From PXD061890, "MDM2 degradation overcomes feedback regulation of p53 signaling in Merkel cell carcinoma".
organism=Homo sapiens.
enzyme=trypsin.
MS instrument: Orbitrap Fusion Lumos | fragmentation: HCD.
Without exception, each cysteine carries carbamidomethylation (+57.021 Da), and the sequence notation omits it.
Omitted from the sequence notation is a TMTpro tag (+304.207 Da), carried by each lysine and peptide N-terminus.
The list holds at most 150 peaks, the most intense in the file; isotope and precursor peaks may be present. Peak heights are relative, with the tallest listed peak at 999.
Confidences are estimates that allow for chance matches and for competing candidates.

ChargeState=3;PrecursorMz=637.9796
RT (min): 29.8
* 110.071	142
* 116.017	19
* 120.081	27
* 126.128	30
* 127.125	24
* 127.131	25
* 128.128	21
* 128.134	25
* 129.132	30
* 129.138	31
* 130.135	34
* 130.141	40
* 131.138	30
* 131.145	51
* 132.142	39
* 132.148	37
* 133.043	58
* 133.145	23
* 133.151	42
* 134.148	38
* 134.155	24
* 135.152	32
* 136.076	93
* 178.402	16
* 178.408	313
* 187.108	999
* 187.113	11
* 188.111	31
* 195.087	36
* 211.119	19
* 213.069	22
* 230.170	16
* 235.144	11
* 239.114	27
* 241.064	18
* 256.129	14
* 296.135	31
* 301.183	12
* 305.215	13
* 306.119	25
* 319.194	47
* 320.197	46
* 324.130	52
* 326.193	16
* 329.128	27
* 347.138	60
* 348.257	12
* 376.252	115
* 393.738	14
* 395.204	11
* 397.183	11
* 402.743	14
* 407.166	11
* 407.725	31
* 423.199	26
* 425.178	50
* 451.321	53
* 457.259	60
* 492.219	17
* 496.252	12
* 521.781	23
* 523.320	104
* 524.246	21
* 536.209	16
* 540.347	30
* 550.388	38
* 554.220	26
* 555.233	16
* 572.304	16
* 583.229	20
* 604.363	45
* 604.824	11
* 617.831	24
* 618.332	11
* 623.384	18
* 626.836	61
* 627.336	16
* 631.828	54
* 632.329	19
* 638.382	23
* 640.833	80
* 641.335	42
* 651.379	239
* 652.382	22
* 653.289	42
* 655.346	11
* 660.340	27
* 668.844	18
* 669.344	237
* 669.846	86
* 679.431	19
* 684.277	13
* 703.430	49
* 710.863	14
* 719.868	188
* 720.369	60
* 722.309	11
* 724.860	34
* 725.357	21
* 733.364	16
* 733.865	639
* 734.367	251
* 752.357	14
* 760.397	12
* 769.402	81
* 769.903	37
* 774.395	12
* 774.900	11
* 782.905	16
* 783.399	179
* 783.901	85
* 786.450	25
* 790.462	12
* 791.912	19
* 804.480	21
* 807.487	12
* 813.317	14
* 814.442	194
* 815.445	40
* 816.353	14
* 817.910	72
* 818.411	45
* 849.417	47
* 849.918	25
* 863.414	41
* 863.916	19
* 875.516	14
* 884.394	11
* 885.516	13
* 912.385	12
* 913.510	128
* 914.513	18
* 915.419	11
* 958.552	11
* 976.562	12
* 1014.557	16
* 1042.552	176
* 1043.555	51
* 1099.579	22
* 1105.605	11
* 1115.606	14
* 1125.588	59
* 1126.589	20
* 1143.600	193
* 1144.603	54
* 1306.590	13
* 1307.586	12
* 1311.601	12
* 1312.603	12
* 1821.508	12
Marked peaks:
y2: 187.108
y3: 347.138
b1: 376.252
b2: 523.320
b3: 651.379
b4: 814.442
b5: 913.510
b6: 1042.552
b7: 1143.600
b8++: 640.833
b9++: 669.344
b10++: 733.865
b11++: 783.399
b12++: 863.414
y3-H2O: 329.128
b7-H2O: 1125.588
b8-H2O++: 631.828
b9-H2O++: 660.340
b10-H2O++: 724.860
b11-H2O++: 774.395
a1: 348.257
a3: 623.384
a4: 786.450
a5: 885.516
a6: 1014.557
a7: 1115.606
int. HG: 195.087
int. TH-CO: 211.119
int. TH: 239.114
int. THG: 296.135
int. HGE-H2O: 306.119
int. HGE: 324.130
int. HGEV: 423.199
int. ETHG: 425.178
Imm-H: 110.071
Imm-F: 120.081
Imm-C(cam): 133.043
Imm-Y: 136.076
tag ion: 305.215
reporter: 126.128
reporter: 127.125
reporter: 127.131
reporter: 128.128
reporter: 128.134
reporter: 129.132
reporter: 129.138
reporter: 130.135
reporter: 130.141
reporter: 131.138
reporter: 131.145
reporter: 132.142
reporter: 132.148
reporter: 133.145
reporter: 133.151
reporter: 134.148
reporter: 134.155
reporter: 135.152
y2 isotope: 188.111
b8-H2O++ isotope: 632.329
b8++ isotope: 641.335
b3 isotope: 652.382
b9++ isotope: 669.846
b10-H2O++ isotope: 725.357
b10++ isotope: 734.367
b11-H2O++ isotope: 774.900
b11++ isotope: 783.901
b4 isotope: 815.445
b12++ isotope: 863.916
b5 isotope: 914.513
b6 isotope: 1043.555
b7-H2O isotope: 1126.589
b7 isotope: 1144.603
Proposed sequence: AFQYVETHGEVCPA - very high, 99%
Formula: C79[13C]7H127N19[15N]2O26S; Monoisotopic mass: 1910.9157 Da; Precursor error: +0.6 ppm; Matched intensity: 72%; Backbone bonds with an ion: 12 of 13; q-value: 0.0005; Protein's organism: Homo sapiens; Neutral mass: 1910.917 Da; Peptide ends: one end was not made by the enzyme; Residues whose order the peaks leave open: P13-A14